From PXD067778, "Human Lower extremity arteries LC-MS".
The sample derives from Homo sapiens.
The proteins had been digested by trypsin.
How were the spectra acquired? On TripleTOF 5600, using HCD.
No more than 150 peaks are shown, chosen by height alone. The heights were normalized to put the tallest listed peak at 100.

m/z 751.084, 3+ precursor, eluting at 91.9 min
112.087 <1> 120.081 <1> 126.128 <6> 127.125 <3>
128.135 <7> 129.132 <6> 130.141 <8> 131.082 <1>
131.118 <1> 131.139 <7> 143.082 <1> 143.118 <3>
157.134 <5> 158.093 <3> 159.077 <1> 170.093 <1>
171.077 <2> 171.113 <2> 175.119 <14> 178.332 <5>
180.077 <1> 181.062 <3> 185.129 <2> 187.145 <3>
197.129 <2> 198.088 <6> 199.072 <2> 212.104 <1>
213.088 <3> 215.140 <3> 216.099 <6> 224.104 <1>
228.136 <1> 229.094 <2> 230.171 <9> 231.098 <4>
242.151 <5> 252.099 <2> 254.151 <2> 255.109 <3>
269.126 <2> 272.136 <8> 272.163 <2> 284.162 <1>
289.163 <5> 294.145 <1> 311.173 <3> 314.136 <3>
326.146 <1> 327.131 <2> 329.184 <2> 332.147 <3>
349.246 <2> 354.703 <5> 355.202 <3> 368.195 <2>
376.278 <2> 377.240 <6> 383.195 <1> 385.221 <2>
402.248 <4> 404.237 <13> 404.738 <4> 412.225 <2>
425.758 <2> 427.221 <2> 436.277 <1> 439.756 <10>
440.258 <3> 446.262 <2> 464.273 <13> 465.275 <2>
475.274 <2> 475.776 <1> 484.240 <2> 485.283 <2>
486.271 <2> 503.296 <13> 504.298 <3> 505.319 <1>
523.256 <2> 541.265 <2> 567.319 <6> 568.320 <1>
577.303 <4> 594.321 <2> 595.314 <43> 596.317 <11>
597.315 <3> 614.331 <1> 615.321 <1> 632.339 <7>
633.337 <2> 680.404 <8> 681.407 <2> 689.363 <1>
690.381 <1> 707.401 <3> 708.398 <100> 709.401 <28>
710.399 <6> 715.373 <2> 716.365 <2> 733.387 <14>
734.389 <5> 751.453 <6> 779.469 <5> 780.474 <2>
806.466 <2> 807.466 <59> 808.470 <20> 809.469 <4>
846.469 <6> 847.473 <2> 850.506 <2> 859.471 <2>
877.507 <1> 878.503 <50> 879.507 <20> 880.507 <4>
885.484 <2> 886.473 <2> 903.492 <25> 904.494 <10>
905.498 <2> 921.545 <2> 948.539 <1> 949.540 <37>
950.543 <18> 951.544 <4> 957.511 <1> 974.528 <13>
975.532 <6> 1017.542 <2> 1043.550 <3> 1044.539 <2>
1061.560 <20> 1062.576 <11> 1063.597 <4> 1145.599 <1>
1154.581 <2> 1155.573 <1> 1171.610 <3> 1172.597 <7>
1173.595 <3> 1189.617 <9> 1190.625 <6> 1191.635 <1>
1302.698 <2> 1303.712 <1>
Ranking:
* (tmt)-FSMLVAAIQSAGLTETLNR: 0.99
Modifications: a TMT 6/10/11-plex tag on the N-terminus
Molecular formula: C96[13C]4H168N25[15N]O30S
Theoretical neutral mass: 2250.2245 Da
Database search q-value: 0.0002
Stretches of unproven order: none
Interpreted peaks: Imm-R-NH3 at 112.09 | Imm-F at 120.08 | reporter ion at 126.13 | reporter ion at 127.13 | reporter ion at 128.14 | reporter ion at 129.13 | reporter ion at 130.14 | internal SA-CO at 131.08 | reporter ion at 131.14 | internal AA at 143.08 | internal VA-CO at 143.12 | internal AI-CO at 157.13 | y1-NH3 at 158.09 | internal SA at 159.08 | internal VA at 171.11 | y1 at 175.12 | internal AI at 185.13 | internal LT-CO at 187.15 | internal LT-H2O at 197.13 | internal QS-H2O at 198.09 | internal TE-H2O at 213.09 | internal LT at 215.14 | internal QS at 216.10 | internal LN at 228.14 | tag ion at 230.17 | internal TE at 231.10 | internal IQ at 242.15 | internal GLT-H2O at 254.15 | y2-NH3 at 272.14 | internal GLT at 272.16 | y2 at 289.16 | internal IQS-H2O at 311.17 | internal TET-H2O at 314.14 | internal IQS at 329.18 | internal TET at 332.15 | a1 at 349.25 | b1 at 377.24 | y3-NH3 at 385.22 | y3 at 402.25 | a2 at 436.28 | b2-H2O at 446.26 | b2 at 464.27 | b2 13C at 465.28 | y4-H2O at 485.28 | y4-NH3 at 486.27 | y4 at 503.30 | y4 13C at 504.30 | a3 at 567.32 | a3 13C at 568.32 | b3-H2O at 577.30 | b3 at 595.31 | b3 13C at 596.32 | y5-H2O at 614.33 | y5 at 632.34 | y5 13C at 633.34 | a4 at 680.40 | a4 13C at 681.41 | b4-H2O at 690.38 | b4 at 708.40 | b4 13C at 709.40 | b4 13C2 at 710.40 | y6-H2O at 715.37 | y6-NH3 at 716.37 | y6 at 733.39 | y6 13C at 734.39 | a5 at 779.47 | a5 13C at 780.47 | b5 at 807.47 | b5 13C at 808.47 | b5 13C2 at 809.47 | y7 at 846.47 | y7 13C at 847.47 | a6 at 850.51 | b6 at 878.50 | b6 13C at 879.51 | b6 13C2 at 880.51 | y8-H2O at 885.48 | y8-NH3 at 886.47 | y8 at 903.49 | y8 13C at 904.49 | y8 13C2 at 905.50 | a7 at 921.55 | b7 at 949.54 | b7 13C at 950.54 | b7 13C2 at 951.54 | y9-NH3 at 957.51 | y9 at 974.53 | y9 13C at 975.53 | y10-H2O at 1043.55 | y10-NH3 at 1044.54 | y10 at 1061.56 | y11-H2O at 1171.61 | y11-NH3 at 1172.60 | y11-NH3 13C at 1173.60 | y11 at 1189.62 | y11 13C at 1190.63 | y11 13C2 at 1191.64 | y12 at 1302.70 | y12 13C at 1303.71